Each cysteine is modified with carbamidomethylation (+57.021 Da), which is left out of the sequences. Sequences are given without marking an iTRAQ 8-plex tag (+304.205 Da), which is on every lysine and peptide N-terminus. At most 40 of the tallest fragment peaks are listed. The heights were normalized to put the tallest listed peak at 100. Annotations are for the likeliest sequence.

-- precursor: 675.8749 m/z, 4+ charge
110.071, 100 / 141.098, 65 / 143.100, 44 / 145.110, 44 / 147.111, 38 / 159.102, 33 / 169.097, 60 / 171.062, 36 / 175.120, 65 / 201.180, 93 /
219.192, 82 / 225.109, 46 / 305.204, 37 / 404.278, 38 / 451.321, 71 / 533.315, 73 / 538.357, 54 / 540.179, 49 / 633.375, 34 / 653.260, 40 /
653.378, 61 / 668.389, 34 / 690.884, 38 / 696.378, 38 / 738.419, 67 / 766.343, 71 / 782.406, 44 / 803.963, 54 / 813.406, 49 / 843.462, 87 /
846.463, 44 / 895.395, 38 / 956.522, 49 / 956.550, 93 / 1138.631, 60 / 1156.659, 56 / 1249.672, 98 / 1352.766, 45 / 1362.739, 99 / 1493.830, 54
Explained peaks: 451.32: y1 +K, 538.36: y2 +S, 653.38: y3 +D, 813.41: y4 +C, 533.32: b2 +LD, 696.38: b3 +Y, 843.46: b4 +F, 956.55: b5 +L, 1156.66: b7 +LS, 690.88: b9++ +HS, 1493.83: b10 +L, 803.96: b11++ +L, 1138.63: b7-H2O, 1362.74: b9-H2O, 738.42: b10-H2O++, 668.39: a3, 169.10: int. PA, 110.07: H immonium
Putative peptide: LDYFLLSHSLLPALCDSK
ID confidence: 99%
Chemical formula: C110[13C]14H198N28[15N]2O34S | Calculated mass: 2699.4818 Da | Error: -4.2 ppm | Intensity explained: 50% | Source protein: DNA repair nuclease/redox regulator APEX1 (Apex1, P28352) | Organism: Mus musculus | Residues whose order the peaks leave open: L1-D2, L6-S7, H8-S9, P12-L14

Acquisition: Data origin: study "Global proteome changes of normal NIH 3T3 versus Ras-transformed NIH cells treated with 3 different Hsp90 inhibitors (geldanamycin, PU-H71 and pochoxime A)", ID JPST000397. Derived from Mus musculus. The sample: material: cultured fibroblast cells; time: 24 h treatment; medium: DMEM with 10% fetal bovine serum; mixed in run: normal NIH-3T3 and Ras-transformed NIH-3T3 cells treated with vehicle (DMSO), geldanamycin, PU-H71 or pochoxime A. Enzyme: trypsin. Spectra from TripleTOF 5600.